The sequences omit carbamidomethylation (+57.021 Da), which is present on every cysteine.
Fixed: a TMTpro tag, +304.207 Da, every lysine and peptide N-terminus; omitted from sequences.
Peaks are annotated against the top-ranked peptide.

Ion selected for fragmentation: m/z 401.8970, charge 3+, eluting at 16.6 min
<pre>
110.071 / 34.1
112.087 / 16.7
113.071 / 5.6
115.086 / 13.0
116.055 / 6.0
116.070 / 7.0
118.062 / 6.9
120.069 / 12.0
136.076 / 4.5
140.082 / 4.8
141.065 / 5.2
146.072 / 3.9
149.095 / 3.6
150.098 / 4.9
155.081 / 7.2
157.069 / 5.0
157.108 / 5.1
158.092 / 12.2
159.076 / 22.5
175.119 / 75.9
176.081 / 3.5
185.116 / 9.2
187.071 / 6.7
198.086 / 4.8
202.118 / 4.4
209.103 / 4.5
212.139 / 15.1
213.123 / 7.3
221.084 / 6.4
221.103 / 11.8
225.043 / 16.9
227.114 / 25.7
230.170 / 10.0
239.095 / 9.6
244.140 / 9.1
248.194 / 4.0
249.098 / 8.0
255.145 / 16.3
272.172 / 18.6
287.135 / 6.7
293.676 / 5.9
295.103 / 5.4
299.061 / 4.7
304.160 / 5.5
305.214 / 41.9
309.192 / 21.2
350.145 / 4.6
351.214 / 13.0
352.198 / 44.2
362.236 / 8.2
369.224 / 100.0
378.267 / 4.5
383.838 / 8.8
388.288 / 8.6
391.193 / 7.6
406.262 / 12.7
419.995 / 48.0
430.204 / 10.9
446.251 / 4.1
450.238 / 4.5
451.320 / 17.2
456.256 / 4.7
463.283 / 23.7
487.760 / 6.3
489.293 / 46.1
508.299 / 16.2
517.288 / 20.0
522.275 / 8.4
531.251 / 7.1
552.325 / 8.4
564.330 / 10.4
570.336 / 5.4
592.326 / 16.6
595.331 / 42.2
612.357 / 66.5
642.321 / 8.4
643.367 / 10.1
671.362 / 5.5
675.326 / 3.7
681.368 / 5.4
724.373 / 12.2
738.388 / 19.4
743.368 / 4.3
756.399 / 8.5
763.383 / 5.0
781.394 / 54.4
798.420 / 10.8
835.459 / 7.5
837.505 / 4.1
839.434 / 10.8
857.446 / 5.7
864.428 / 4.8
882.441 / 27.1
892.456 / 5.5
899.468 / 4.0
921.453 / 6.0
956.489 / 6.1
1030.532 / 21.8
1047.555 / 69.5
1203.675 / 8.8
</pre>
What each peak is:
  175.119 y1
  272.172 y2
  369.224 y3
  185.116 y3^2
  612.357 y5
  798.420 y7
  406.262 b1
  463.283 b2
  592.326 b3
  835.459 b5
  157.108 y1-18
  158.092 y1-17
  255.145 y2-17
  351.214 y3-18
  352.198 y3-17
  508.299 y4-17
  595.331 y5-17
  724.373 y6-17
  781.394 y7-17
  378.267 a1
  564.330 a3
  1203.675 precursor
  430.204 GESR internal
  112.087 R-17 immonium
  305.214 cleaved tag
Interpretation: TGESRPPR
Probability correct: 0.99
Mods: only the fixed ones; Chemical formula: C44[13C]7H87N15[15N]2O16; Theoretical neutral mass: 1202.6692 Da; Precursor error: -0.0 ppm; Intensity explained: 45%; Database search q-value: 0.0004; Protein: WD repeat-containing protein 46 (Wdr46, Q9Z0H1); Organism: Mus musculus; Neutral mass: 1202.669 Da; Order not shown by the fragments: S4-R5

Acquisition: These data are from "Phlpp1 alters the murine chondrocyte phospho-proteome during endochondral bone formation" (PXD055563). Species: Mus musculus. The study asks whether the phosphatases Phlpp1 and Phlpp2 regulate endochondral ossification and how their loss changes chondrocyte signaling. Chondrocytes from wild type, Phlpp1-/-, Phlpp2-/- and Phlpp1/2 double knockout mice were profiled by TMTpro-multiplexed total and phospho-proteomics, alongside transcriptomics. Proteolysis was carried out with trypsin. Source instrument: Orbitrap Fusion Lumos.